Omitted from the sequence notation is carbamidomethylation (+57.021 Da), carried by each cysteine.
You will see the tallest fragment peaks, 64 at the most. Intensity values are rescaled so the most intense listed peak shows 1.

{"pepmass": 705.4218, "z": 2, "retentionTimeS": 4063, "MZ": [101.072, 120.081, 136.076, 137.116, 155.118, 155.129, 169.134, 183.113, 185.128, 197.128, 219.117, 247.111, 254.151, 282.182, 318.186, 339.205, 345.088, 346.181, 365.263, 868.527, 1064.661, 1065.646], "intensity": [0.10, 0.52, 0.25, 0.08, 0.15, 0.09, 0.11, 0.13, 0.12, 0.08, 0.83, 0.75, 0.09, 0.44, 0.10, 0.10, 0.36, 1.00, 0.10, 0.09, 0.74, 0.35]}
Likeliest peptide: M(ox)VVPVAALFTPLK(+8) (65%)
Matched peaks: [(155.13, "y1 +K(+8)"), (365.26, "y3 +PL"), (868.53, "y8"), (1064.66, "y10 +PV"), (247.11, "b2 +M(ox)V"), (346.18, "b3 +V"), (137.12, "y1-H2O"), (183.11, "b2-CH4SO"), (282.18, "b3-CH4SO"), (219.12, "a2"), (318.19, "a3"), (169.13, "internal VP-CO"), (185.13, "internal AL"), (197.13, "internal VP"), (339.21, "internal PVAA"), (120.08, "Imm-F")]

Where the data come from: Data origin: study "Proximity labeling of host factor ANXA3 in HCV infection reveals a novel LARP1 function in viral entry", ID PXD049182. The sample: organism: Homo sapiens; hepatitis C virus; strain: Huh7.5; material: cell lysate streptavidin pull-down; extract: biotinylated proteins, streptavidin enrichment, in-gel trypsin digest. Proteolysis was carried out with trypsin. The instrument in this experiment was Q Exactive; ions were fragmented by HCD.